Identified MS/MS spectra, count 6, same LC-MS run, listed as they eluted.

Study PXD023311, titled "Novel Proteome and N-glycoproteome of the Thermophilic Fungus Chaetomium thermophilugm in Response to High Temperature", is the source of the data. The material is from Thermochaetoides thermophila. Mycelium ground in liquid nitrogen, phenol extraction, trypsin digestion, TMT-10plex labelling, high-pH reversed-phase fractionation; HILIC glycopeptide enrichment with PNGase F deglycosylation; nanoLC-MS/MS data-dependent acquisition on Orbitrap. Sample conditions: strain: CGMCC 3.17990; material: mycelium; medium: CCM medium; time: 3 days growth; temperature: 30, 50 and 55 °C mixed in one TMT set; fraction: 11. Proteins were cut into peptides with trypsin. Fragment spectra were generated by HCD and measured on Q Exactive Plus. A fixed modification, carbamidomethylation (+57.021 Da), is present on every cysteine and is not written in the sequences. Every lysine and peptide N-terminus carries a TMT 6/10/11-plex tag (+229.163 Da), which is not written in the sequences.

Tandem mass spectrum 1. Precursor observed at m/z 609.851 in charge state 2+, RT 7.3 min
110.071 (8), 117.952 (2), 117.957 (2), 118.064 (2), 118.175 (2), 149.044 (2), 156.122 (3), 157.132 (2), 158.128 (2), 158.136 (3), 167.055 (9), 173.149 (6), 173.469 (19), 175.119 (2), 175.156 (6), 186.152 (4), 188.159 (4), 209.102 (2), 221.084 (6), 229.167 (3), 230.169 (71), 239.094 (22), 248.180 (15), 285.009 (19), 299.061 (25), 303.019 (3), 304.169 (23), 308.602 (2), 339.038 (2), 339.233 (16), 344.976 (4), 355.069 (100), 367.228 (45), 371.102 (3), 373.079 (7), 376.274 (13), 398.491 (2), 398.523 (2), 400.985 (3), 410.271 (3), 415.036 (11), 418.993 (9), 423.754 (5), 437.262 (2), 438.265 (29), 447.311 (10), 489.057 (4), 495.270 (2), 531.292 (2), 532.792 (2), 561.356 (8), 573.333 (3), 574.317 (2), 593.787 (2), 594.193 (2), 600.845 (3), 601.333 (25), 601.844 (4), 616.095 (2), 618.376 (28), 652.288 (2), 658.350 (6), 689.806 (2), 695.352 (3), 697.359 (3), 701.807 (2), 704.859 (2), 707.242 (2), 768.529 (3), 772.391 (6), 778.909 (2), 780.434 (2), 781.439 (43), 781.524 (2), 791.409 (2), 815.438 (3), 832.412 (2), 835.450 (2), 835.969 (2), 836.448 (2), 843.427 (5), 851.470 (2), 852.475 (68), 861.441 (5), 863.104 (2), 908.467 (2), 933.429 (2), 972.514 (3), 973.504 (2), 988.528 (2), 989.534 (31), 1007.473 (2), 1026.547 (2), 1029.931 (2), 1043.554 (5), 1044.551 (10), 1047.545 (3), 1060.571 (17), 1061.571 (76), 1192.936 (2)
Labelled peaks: 376.274 y1; 447.311 y2; 561.356 y3; 618.376 y4; 781.439 y5; 852.475 y6; 367.228 b1; 438.265 b2; 601.333 b3; 658.350 b4; 772.391 b5; 843.427 b6; 835.450 y6-17; 339.233 a1; 410.271 a2; 573.333 a3; 815.438 a6; 600.845 p-18^2+; 110.071 imm(H); 230.169 intact tag; 836.448 y6-17 isotope
Peptide: HAYGNAK
Confidence: 99%
Runners-up: nothing close
Protein's organism: Chaetomium thermophilum

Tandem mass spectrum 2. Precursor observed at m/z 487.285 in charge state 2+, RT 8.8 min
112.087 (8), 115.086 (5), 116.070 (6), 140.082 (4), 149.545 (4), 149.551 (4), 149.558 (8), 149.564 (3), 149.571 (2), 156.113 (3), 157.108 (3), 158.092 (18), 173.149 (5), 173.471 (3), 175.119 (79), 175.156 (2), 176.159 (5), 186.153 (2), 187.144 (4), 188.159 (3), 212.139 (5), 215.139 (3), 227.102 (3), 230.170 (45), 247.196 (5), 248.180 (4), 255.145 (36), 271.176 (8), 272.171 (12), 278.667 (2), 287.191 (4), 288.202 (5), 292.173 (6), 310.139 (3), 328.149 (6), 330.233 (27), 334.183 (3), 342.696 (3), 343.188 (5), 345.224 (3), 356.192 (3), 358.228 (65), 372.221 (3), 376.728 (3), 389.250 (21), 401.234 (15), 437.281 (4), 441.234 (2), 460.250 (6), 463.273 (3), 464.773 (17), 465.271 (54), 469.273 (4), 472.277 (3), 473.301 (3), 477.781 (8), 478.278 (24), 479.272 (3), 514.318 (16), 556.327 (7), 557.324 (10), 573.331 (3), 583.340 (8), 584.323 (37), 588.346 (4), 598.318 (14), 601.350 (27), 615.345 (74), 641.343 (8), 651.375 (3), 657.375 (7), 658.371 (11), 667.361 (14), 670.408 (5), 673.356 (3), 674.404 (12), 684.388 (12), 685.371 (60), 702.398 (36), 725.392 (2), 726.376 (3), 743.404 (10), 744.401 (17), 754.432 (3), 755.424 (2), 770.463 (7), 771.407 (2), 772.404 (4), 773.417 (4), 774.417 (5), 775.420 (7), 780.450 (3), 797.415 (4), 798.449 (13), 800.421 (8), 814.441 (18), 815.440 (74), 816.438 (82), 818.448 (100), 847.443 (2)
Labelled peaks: 175.119 y1; 272.171 y2; 460.250 y4; 573.331 y5; 287.191 b1; 401.234 b2; 514.318 b3; 601.350 b4; 702.398 b5; 157.108 y1-18; 158.092 y1-17; 255.145 y2-17; 356.192 y3-17; 583.340 b4-18; 584.323 b4-17; 684.388 b5-18; 685.371 b5-17; 674.404 a5; 478.278 p-18^2+; 112.087 imm(R-17); 230.170 intact tag
Peptide: GNISTPR
Confidence: 99%
Runners-up: nothing close
Protein's organism: Chaetomium thermophilum

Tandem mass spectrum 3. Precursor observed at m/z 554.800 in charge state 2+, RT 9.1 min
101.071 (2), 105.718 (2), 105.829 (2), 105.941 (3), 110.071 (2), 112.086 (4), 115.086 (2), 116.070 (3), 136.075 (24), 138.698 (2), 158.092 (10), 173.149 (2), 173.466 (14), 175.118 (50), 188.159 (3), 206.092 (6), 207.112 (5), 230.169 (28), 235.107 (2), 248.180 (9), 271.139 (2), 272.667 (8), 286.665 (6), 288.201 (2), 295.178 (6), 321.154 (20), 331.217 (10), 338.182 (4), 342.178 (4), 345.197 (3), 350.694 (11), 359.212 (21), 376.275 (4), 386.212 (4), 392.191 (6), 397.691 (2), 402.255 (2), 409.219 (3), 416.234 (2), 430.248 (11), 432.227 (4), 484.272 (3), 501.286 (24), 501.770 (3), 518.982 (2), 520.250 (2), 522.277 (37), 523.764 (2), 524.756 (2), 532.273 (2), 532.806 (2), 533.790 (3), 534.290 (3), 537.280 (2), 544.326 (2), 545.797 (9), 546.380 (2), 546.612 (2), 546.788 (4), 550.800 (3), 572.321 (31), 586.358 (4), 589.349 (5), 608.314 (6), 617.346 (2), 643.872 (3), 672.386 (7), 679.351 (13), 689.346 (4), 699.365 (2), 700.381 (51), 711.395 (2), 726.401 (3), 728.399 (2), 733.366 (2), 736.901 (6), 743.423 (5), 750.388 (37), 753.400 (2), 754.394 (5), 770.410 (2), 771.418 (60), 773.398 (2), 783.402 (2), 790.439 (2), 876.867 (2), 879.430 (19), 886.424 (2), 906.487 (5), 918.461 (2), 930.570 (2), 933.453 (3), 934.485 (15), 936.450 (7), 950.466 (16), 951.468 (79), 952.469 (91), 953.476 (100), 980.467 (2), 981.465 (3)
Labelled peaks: 175.118 y1; 338.182 y2; 409.219 y3; 537.280 y4; 608.314 y5; 679.351 y6; 750.388 y7; 359.212 b1; 430.248 b2; 501.286 b3; 572.321 b4; 700.381 b5; 771.418 b6; 934.485 b7; 158.092 y1-17; 321.154 y2-17; 392.191 y3-17; 520.250 y4-17; 733.366 y7-17; 754.394 b6-17; 331.217 a1; 402.255 a2; 544.326 a4; 672.386 a5; 743.423 a6; 906.487 a7; 545.797 p-18^2+; 207.112 int AY-28; 235.107 int AY; 271.139 int AAQ; 342.178 int AAAQ; 101.071 imm(Q); 112.086 imm(R-17); 136.075 imm(Y); 230.169 intact tag
Peptide: EAAAQAYR
Confidence: 99%
Runners-up: nothing close
Protein's organism: Chaetomium thermophilum

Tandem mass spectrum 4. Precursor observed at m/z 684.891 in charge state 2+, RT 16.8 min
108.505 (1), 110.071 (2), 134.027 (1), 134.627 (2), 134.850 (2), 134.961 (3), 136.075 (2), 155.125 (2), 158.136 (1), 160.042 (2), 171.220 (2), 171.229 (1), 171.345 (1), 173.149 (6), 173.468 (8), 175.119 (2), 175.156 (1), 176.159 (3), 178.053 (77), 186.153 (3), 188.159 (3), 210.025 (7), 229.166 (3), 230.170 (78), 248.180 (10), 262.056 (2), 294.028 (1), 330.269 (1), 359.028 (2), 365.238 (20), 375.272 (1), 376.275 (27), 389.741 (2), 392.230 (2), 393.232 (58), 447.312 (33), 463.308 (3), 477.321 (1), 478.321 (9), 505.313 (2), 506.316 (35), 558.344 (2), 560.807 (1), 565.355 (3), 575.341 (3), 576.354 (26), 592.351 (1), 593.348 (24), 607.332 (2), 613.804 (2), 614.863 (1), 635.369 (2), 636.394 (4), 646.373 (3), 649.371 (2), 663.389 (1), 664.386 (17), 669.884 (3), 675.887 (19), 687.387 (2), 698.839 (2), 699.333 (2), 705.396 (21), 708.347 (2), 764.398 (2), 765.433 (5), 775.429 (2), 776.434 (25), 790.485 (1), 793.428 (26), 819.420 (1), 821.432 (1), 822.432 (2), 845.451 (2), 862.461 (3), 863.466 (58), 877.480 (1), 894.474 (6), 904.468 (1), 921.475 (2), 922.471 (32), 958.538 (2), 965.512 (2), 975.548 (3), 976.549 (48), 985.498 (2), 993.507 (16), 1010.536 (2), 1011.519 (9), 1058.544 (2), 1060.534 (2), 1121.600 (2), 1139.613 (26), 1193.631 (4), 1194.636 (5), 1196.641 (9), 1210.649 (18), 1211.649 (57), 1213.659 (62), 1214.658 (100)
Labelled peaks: 376.275 y1; 447.312 y2; 576.354 y3; 705.396 y4; 776.434 y5; 863.466 y6; 976.549 y7; 393.232 b1; 506.316 b2; 593.348 b3; 664.386 b4; 793.428 b5; 922.471 b6; 993.507 b7; 558.344 y3-18; 687.387 y4-18; 845.451 y6-18; 958.538 y7-18; 575.341 b3-18; 646.373 b4-18; 904.468 b6-18; 365.238 a1; 478.321 a2; 565.355 a3; 636.394 a4; 765.433 a5; 894.474 a6; 965.512 a7; 675.887 p-18^2+; 136.075 imm(Y); 230.170 intact tag
Peptide: YLSAEEAK
Confidence: 99%
Runners-up: nothing close
Protein's organism: Chaetomium thermophilum

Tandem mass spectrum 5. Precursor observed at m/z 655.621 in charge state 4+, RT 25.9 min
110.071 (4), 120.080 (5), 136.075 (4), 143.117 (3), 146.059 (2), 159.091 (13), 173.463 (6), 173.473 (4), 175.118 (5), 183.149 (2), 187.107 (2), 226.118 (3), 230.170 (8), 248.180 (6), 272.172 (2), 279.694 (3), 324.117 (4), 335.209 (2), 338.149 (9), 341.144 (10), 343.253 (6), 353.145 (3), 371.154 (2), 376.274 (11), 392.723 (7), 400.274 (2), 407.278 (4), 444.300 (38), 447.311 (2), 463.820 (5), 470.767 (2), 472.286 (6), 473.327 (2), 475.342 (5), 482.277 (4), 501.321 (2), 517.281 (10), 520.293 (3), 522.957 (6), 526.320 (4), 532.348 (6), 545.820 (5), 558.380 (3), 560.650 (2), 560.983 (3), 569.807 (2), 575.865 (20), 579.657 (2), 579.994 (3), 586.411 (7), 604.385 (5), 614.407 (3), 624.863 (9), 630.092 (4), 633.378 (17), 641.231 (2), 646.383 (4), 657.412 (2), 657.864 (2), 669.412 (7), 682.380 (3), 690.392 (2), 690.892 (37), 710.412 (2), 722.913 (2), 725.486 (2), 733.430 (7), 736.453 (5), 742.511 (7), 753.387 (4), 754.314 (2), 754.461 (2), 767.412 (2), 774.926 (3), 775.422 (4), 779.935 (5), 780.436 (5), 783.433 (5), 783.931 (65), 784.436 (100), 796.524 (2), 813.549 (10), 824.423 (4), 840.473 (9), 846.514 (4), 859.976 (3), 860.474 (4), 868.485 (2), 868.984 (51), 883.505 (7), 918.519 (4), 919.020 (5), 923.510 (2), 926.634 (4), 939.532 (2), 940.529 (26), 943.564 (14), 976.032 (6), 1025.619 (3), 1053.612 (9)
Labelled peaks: 175.118 y1; 742.511 y4; 813.549 y5; 407.278 y5^2+; 926.634 y6; 463.820 y6^2+; 532.348 y7^2+; 575.865 y8^2+; 633.378 y9^2+; 690.892 y10^2+; 783.931 y11^2+; 522.957 y11^3+; 840.473 y12^2+; 560.650 y12^3+; 868.984 y13^2+; 579.657 y13^3+; 918.519 y14^2+; 976.032 y15^2+; 343.253 b1; 444.300 b2; 669.412 b4; 784.436 b5; 883.505 b6; 940.529 b7; 1053.612 b8; 725.486 y4-17; 796.524 y5-17; 624.863 y9-17^2+; 682.380 y10-17^2+; 774.926 y11-18^2+; 775.422 y11-17^2+; 859.976 y13-18^2+; 860.474 y13-17^2+; 767.412 b5-17; 923.510 b7-17; 1025.619 a8; 226.118 int PQ; 341.144 int PQD; 110.071 imm(H); 159.091 imm(W); 230.170 intact tag; 560.983 y12^3+ isotope; 579.994 y13^3+ isotope; 919.020 y14^2+ isotope
Peptide: ITPQDVGLWDDSHIAPLKR
Confidence: 99%
Runners-up: nothing close
Protein's organism: Chaetomium thermophilum

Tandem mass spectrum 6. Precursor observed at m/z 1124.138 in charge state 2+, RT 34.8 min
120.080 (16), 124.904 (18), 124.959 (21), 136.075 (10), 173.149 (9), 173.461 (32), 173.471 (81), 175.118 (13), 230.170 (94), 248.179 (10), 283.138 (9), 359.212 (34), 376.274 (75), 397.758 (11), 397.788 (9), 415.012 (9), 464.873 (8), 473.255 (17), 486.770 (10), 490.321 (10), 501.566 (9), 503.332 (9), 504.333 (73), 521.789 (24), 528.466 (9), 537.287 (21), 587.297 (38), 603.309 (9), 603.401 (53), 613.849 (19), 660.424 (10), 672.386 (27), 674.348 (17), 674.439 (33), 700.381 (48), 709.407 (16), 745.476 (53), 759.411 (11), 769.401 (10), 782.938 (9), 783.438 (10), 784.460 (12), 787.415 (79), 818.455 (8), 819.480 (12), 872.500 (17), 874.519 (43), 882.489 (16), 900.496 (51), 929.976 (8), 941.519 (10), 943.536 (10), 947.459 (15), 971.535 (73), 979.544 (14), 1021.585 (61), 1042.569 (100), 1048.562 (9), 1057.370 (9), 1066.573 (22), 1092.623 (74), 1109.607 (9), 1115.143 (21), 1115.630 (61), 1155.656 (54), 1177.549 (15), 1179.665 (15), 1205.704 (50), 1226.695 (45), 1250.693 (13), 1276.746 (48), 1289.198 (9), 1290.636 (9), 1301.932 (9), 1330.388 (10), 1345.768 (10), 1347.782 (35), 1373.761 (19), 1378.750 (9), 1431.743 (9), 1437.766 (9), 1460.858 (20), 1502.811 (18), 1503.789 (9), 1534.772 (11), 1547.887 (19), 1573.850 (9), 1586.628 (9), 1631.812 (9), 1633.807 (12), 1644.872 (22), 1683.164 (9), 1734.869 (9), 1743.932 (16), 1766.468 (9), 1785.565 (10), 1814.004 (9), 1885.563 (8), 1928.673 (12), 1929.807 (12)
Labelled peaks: 376.274 y1; 504.333 y2; 603.401 y3; 674.439 y4; 745.476 y5; 874.519 y6; 1021.585 y7; 1092.623 y8; 1205.704 y9; 1276.746 y10; 1347.782 y11; 1460.858 y12; 1547.887 y13; 359.212 b1; 473.255 b3; 587.297 b4; 700.381 b5; 787.415 b6; 900.496 b7; 971.535 b8; 1042.569 b9; 1155.656 b10; 1226.695 b11; 1373.761 b12; 1502.811 b13; 1573.850 b14; 1644.872 b15; 1743.932 b16; 769.401 b6-18; 882.489 b7-18; 672.386 a5; 872.500 a7; 943.536 a8; 1345.768 a12; 1115.143 p-18^2+; 1115.630 p-17^2+; 120.080 imm(F); 230.170 intact tag
Peptide: EGGNLSLAALAFEAAVQK
Confidence: 99%
Runners-up: nothing close
Protein's organism: Chaetomium thermophilum